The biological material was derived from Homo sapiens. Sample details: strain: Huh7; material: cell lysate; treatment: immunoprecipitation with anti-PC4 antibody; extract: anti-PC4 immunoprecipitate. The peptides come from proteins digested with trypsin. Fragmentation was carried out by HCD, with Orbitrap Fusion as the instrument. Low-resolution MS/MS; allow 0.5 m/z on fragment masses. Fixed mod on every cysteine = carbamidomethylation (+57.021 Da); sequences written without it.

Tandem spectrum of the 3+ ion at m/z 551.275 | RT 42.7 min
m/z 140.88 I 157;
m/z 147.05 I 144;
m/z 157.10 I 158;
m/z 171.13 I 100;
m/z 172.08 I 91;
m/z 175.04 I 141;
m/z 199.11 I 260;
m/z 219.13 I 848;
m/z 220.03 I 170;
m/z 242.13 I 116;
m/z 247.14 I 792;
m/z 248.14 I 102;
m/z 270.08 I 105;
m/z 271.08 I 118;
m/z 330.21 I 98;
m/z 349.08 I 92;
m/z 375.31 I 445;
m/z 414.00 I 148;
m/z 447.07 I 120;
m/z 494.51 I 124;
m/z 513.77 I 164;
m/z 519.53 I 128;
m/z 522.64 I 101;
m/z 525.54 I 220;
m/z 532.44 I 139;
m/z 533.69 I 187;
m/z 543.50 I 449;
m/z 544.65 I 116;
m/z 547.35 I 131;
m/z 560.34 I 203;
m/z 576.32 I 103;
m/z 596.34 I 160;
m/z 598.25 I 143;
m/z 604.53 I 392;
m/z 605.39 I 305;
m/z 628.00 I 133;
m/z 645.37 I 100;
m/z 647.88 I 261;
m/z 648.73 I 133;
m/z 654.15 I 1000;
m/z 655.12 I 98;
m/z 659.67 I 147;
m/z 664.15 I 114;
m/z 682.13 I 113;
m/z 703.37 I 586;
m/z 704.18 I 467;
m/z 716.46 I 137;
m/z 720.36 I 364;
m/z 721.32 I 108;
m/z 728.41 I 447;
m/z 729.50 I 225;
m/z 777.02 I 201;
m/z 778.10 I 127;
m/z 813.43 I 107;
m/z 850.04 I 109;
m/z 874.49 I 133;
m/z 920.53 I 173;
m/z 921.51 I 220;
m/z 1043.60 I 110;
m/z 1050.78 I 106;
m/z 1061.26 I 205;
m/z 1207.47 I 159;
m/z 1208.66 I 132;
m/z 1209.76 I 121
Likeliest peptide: VFVVGTEAEACREGK (0.99)
PTMs: only the fixed ones
Molecular formula: C70H114N20O24S
Share of listed intensity explained: 38%
Neutral mass: 1650.803 Da
Residues the ladder does not order: G5-T6, A8-E9, A10-G14
Marked peaks:
ion	m/z
y1	147.05
y6	720.36
y8	920.53
y9 2+	525.54
y11	1207.47
y11 2+	604.53
y12 2+	654.15
y13 2+	703.37
y14 2+	777.02
b2	247.14
a2	219.13
y6 isotope	721.32
y11 isotope	1208.66